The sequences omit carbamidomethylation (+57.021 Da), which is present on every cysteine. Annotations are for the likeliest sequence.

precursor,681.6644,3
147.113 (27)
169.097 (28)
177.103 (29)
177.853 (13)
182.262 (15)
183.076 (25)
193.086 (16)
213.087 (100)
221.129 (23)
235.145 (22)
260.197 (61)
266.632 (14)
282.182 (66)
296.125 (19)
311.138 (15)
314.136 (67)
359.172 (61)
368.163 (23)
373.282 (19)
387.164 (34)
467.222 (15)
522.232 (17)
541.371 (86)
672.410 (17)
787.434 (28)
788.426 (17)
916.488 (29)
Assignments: 147.113 = y1+ +K; 260.197 = y2+ +L; 373.282 = y3+ +L; 541.371 = y5+ +PA; 672.410 = y6+ +M; 787.434 = y7+ +D; 916.488 = y8+ +E; 183.076 = b2-H2O+; 387.164 = b4-H2O+; 282.182 = int PAL; 296.125 = int PDT-H2O; 314.136 = int PDT; 368.163 = int GFY
Ranking:
#1 EAGFYVPDTFEDMPALLK | 90%
Mods: none; Theoretical neutral mass: 2041.9707 Da; Mass error: +0.3 ppm; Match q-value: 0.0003; Protein match: ATP citrate synthase (acl1, A0A8S8ZNB4); Location: 341-358

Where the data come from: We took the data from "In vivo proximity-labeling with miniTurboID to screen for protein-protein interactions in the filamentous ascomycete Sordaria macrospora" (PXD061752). The sample under study is from Sordaria macrospora. Sample details: material: mycelium, biotin affinity-enriched proteins; medium: Biomalt maize medium. The protein sample was treated with trypsin for digestion. Instrument: Q Exactive HF. Where isotope peaks gave a fragment's charge, it was converted to its singly charged m/z.